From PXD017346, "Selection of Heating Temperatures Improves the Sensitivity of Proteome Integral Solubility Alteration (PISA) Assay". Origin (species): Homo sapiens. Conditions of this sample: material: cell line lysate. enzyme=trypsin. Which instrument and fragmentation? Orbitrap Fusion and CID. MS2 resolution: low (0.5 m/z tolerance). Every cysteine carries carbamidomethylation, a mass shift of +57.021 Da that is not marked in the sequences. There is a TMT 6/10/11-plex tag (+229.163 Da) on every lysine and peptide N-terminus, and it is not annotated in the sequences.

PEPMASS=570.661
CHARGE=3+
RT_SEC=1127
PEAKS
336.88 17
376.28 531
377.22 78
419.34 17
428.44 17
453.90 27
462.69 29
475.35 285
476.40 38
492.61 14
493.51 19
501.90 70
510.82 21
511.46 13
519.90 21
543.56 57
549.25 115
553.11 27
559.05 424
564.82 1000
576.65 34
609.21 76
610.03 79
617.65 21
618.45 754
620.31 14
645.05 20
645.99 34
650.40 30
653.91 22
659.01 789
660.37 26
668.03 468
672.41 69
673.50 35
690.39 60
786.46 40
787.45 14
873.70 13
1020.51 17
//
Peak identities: y1 +K at 376.28, y2 +V at 475.35, y4 +NT at 690.39, y6²⁺ +SM[Oxidation] at 462.69, y7²⁺ +N at 519.90, b5 at 786.46, b7 +SM[Oxidation] at 1020.51, b9²⁺ +NT at 618.45, b10²⁺ +V at 668.03, b7-H2O²⁺ at 501.90, b8-H2O²⁺ at 559.05, b10-H2O²⁺ at 659.01, prec-H2O³⁺ at 564.82, y1 isotope at 377.22, y2 isotope at 476.40, b5 isotope at 787.45
Candidates:
- VMLVNSM[Oxidation]NTVK [99%]
Modifications: oxidation on M7
Calculated monoisotopic mass: 1708.9621 Da
Matched intensity: 85%
Bonds covered: 5 of 10
Protein match: Vinculin (VCL, P18206)
Taxon: Homo sapiens
Residues whose order the peaks leave open: V1-V4, S6-M7, N8-T9